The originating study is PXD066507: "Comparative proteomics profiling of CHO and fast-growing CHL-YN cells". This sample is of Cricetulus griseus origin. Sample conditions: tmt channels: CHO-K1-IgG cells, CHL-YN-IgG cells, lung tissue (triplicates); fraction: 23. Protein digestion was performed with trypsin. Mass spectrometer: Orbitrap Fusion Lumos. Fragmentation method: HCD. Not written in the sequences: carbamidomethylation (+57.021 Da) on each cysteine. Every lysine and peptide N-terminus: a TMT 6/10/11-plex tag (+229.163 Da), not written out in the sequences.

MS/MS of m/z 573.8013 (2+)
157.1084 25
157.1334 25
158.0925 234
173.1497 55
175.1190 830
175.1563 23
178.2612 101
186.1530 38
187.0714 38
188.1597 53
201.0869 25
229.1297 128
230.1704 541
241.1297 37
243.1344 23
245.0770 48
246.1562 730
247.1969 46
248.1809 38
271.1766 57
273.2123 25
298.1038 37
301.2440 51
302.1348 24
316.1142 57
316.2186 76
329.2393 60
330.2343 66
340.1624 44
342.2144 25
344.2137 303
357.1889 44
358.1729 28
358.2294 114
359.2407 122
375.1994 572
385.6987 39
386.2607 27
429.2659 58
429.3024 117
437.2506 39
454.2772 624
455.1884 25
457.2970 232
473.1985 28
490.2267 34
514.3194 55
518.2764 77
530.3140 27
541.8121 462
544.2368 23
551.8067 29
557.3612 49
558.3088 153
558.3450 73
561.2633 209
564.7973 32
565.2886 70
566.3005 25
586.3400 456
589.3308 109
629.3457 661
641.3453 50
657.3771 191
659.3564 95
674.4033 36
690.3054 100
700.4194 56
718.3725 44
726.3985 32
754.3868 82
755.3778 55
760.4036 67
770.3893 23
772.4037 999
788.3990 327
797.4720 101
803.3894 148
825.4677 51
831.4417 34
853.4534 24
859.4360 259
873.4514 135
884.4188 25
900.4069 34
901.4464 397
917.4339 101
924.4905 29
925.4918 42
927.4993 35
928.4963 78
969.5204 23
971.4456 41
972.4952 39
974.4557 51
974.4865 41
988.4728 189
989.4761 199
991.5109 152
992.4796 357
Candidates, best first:
- NLEADEAR - very strong
Intensity explained: 54%
Backbone bonds with an ion: 7 of 7
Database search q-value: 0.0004
Order not shown by the fragments: none
Peak assignments: 175.1190 (y(1)), 246.1562 (y(2)), 375.1994 (y(3)), 490.2267 (y(4)), 561.2633 (y(5)), 690.3054 (y(6)), 803.3894 (y(7)), 344.2137 (b(1)), 457.2970 (b(2)), 586.3400 (b(3)), 657.3771 (b(4)), 772.4037 (b(5)), 901.4464 (b(6)), 157.1084 (y(1)-H2O), 158.0925 (y(1)-NH3), 229.1297 (y(2)-NH3), 357.1889 (y(3)-H2O), 358.1729 (y(3)-NH3), 473.1985 (y(4)-NH3), 544.2368 (y(5)-NH3), 754.3868 (b(5)-H2O), 755.3778 (b(5)-NH3), 884.4188 (b(6)-NH3), 316.2186 (a(1)), 429.3024 (a(2)), 558.3450 (a(3)), 873.4514 (a(6)), 564.7973 (precursor-H2O++), 565.2886 (precursor-NH3++), 187.0714 (int(AD)), 201.0869 (int(EA)), 243.1344 (int(LE)), 245.0770 (int(DE)), 298.1038 (int(EAD-H2O)), 316.1142 (int(EAD)), 230.1704 (whole tag)
Probably mixed in: VGQDPVM[Oxidation]R [z=2] - 386.2607 (b(2)), 514.3194 (b(3)), 518.2764 (y(4)), 629.3457 (b(4)), 726.3985 (b(5)), 825.4677 (b(6))